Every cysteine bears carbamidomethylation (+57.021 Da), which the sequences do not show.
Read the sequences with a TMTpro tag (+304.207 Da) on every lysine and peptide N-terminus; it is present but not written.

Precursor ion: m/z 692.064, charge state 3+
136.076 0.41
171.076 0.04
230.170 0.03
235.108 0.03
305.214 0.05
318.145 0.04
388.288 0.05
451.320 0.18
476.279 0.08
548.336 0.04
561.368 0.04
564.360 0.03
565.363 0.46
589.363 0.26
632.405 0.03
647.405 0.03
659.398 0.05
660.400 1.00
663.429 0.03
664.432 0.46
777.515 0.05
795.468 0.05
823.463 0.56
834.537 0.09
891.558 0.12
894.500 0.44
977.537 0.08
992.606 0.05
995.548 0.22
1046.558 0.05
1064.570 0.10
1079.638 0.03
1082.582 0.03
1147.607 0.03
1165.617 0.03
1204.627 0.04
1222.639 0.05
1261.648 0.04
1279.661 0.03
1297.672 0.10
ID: GNLAYATSTGGIVNK - firm
Mods: only the fixed ones
Chemical formula: C79[13C]14H154N20[15N]4O28
Calculated monoisotopic mass: 2073.1715 Da
Share of listed intensity explained: 92%
Species: Rattus norvegicus
Neutral mass: 2073.170 Da
Labelled peaks: immonium Y 136.076, int(AY) 235.108, intact tag 305.214, y1 451.320, b2 476.279, y2-NH3 548.336, a3 561.368, y2 565.363, b3 589.363, a4 632.405, y3-NH3 647.405, b4 660.400, y3 664.432, y4 777.515, a5 795.468, b5 823.463, y5 834.537, y6 891.558, b6 894.500, b7-H2O 977.537, y7 992.606, b7 995.548, b8-H2O 1064.570, y8 1079.638, b8 1082.582, b9-H2O 1165.617, b10-H2O 1222.639, b11-H2O 1279.661, b11 1297.672

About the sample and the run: The biological material was derived from Rattus norvegicus. Recorded for this sample: material: hippocampus; time: young adult (8 weeks old at start); tmt mix: ethanol gavage and water gavage rats; fraction: 12. The digesting enzyme was trypsin. The instrument in this experiment was Q Exactive HF.